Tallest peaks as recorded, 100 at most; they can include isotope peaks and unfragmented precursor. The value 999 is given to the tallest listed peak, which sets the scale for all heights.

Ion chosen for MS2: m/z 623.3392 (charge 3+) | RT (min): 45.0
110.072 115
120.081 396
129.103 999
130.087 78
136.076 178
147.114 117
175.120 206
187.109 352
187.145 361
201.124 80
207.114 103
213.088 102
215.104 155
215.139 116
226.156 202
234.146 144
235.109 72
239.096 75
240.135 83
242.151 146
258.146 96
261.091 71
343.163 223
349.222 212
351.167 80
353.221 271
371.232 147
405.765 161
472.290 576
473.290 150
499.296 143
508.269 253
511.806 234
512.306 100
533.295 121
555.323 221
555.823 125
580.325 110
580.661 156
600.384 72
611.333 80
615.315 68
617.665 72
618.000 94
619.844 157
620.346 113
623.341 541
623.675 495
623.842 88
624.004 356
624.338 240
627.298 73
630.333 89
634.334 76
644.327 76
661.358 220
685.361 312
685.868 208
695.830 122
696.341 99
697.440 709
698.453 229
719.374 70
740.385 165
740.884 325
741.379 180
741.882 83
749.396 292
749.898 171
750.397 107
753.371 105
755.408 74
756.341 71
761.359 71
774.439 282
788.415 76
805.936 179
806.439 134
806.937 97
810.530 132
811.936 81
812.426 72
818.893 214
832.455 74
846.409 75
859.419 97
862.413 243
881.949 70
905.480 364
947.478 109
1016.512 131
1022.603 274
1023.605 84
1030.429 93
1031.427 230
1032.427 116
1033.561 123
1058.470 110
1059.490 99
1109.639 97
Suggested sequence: Q[+0.9840]KLQMESPDLPKPLSR (0.99)
Chemical formula: C81H138N22O26S | Mass error: +4.5 ppm | Intensity explained: 51% | Bond coverage: 12 of 15 | Protein's organism: Homo sapiens | Residues whose order the peaks leave open: P8-D9, P13-S15
Peaks accounted for: y1 175.12; b2-18 240.14; b2 258.15; y6^2 349.22; b3-18 353.22; b3 371.23; y7^2 405.77; y4 472.29; y4 M+1 473.29; b4 499.30; y9^2 511.81; y9^2 M+1 512.31; y10^2 555.32; y10^2 M+1 555.82; y15^3 580.33; y15^3 M+1 580.66; y5 600.38; y11-17^2 611.33; prec-17^3 617.67; prec-17^3 M+1 618.00; y11^2 619.84; y11^2 M+1 620.35; prec^3 623.34; prec^3 M+1 623.68; prec^3 M+2 624.00; prec^3 M+3 624.34; b5 630.33; y12^2 685.36; y12^2 M+1 685.87; y6 697.44; y13-18^2 740.39; y13-17^2 740.88; y13-17^2 M+1 741.38; y13-17^2 M+2 741.88; y13^2 749.40; y13^2 M+1 749.90; y13^2 M+2 750.40; y14^2 805.94; y14^2 M+1 806.44; y14^2 M+2 806.94; y7 810.53; b7 846.41; y9 1022.60; y9 M+1 1023.61; y10 1109.64

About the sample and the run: Organism(s): Homo sapiens. Note that fragmentation was by HCD.